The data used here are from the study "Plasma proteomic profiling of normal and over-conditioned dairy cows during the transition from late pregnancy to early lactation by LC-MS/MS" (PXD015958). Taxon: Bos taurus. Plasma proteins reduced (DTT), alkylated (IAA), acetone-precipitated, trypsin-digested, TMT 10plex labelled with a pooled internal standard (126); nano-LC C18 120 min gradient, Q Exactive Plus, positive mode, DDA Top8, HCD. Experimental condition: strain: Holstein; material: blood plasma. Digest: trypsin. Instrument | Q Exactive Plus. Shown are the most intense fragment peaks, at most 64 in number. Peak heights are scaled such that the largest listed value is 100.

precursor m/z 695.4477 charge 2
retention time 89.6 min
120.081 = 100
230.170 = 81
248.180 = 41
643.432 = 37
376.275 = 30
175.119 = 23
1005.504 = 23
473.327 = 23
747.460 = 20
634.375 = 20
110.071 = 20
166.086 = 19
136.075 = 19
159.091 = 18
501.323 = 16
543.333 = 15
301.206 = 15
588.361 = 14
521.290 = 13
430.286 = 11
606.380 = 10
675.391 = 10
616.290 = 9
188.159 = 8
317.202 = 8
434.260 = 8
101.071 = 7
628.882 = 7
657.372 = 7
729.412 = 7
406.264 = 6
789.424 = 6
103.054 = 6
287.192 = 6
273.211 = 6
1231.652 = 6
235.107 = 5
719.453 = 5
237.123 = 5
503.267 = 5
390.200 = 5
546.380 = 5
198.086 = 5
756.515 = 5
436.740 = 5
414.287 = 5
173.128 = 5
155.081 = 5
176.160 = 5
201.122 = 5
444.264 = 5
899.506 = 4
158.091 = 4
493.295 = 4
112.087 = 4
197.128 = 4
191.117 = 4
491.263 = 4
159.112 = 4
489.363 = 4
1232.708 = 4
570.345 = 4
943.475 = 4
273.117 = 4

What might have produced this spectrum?
1) (tmt)-GFSLLPGLK(tmt) [firm]

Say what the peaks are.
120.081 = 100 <imm F>
230.170 = 81 <tag ion>
248.180 = 41 <n/a>
643.432 = 37 <y4>
376.275 = 30 <y1>
175.119 = 23 <n/a>
1005.504 = 23 <n/a>
473.327 = 23 <n/a>
747.460 = 20 <b5>
634.375 = 20 <b4>
110.071 = 20 <n/a>
166.086 = 19 <n/a>
136.075 = 19 <n/a>
159.091 = 18 <n/a>
501.323 = 16 <n/a>
543.333 = 15 <n/a>
301.206 = 15 <n/a>
588.361 = 14 <n/a>
521.290 = 13 <b3>
430.286 = 11 <n/a>
606.380 = 10 <a4>
675.391 = 10 <n/a>
616.290 = 9 <n/a>
188.159 = 8 <n/a>
317.202 = 8 <n/a>
434.260 = 8 <b2>
101.071 = 7 <n/a>
628.882 = 7 <n/a>
657.372 = 7 <n/a>
729.412 = 7 <n/a>
406.264 = 6 <a2>
789.424 = 6 <n/a>
103.054 = 6 <n/a>
287.192 = 6 <b1>
273.211 = 6 <n/a>
1231.652 = 6 <n/a>
235.107 = 5 <n/a>
719.453 = 5 <n/a>
237.123 = 5 <n/a>
503.267 = 5 <n/a>
390.200 = 5 <n/a>
546.380 = 5 <y3>
198.086 = 5 <n/a>
756.515 = 5 <y5>
436.740 = 5 <n/a>
414.287 = 5 <n/a>
173.128 = 5 <n/a>
155.081 = 5 <n/a>
176.160 = 5 <n/a>
201.122 = 5 <n/a>
444.264 = 5 <n/a>
899.506 = 4 <n/a>
158.091 = 4 <n/a>
493.295 = 4 <a3>
112.087 = 4 <n/a>
197.128 = 4 <n/a>
191.117 = 4 <n/a>
491.263 = 4 <n/a>
159.112 = 4 <n/a>
489.363 = 4 <y2>
1232.708 = 4 <n/a>
570.345 = 4 <n/a>
943.475 = 4 <n/a>
273.117 = 4 <n/a>